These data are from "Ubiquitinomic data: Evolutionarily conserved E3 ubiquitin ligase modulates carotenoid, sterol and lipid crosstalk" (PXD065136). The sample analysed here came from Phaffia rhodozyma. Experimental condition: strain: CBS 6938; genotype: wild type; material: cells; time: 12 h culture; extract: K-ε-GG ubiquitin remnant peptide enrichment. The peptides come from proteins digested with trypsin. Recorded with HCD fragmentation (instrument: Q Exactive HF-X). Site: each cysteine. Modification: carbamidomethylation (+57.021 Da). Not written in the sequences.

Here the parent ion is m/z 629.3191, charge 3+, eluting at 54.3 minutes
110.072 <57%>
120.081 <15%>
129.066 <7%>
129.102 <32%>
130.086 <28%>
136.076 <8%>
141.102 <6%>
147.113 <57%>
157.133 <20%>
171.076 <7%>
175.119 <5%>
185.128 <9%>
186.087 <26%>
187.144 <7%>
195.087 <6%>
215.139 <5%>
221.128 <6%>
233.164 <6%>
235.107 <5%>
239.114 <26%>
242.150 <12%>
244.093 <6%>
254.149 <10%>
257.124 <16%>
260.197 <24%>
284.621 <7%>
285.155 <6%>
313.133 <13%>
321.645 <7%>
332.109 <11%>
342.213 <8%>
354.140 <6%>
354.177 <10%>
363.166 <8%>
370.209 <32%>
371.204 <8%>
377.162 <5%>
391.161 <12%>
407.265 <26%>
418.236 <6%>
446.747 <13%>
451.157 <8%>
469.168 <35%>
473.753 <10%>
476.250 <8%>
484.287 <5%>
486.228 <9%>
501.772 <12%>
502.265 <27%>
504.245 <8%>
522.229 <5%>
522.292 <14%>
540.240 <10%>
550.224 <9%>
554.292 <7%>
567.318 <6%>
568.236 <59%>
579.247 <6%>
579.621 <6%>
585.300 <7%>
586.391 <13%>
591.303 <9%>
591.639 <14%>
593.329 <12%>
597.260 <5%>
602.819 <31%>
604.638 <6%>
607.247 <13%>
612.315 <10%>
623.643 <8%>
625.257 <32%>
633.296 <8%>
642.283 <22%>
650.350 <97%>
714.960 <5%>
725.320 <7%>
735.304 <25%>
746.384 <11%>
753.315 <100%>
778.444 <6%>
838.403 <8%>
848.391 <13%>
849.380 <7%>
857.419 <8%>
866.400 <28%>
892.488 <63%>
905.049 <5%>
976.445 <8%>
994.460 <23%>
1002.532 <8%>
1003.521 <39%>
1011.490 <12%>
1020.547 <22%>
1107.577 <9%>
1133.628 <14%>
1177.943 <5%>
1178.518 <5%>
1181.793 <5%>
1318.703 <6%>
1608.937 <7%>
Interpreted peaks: immonium H (110.072); immonium F (120.081); internal-GA (129.066); y1-H2O (129.102); y1-NH3 (130.086); y1 (147.113); internal-GQ (186.087); b2 (239.114); internal-QI (242.150); internal-GAD (244.093); y2 (260.197); b5(2+) (284.621); internal-VGQ (285.155); b6(2+) (313.133); internal-TDD (332.109); b3 (354.140); internal-QIQ (370.209); internal-QK(gg) (371.204); b7(2+) (377.162); internal-GADF (391.161); y3 (407.265); y7(2+) (446.747); b4-H2O (451.157); b4 (469.168); internal-IQK(gg) (484.287); internal-K(gg)GAD (486.228); y8-H2O(2+) (501.772); y8-NH3(2+) (502.265); y4 (522.292); a5 (540.240); b5-H2O (550.224); y9(2+) (567.318); b5 (568.236); y5 (593.329); a6 (597.260); b6-H2O (607.247); parent-NH3(3+) (623.643); b6 (625.257); y6 (650.350); a7 (725.320); b7-H2O (735.304); b7 (753.315); a8 (838.403); b8-H2O (848.391); b8-NH3 (849.380); b8 (866.400); y7 (892.488); b9-H2O (976.445); b9 (994.460); y8-H2O (1002.532); y8-NH3 (1003.521); y8 (1020.547); y9 (1133.628); y11 (1318.703)
Hits:
* HTDDVGQIQK(gg)GADFIK [0.99]
Modified residues: a diglycine remnant of ubiquitin on K10; Chemical formula: C81H128N24O28; Monoisotopic mass: 1884.9330 Da; Cleavages seen: 14 of 15; Source protein: Pre-rRNA-processing protein PNO1 (A0A0F7STM2); Precursor neutral mass: 1884.935 Da; Order taken from the database: H1-T2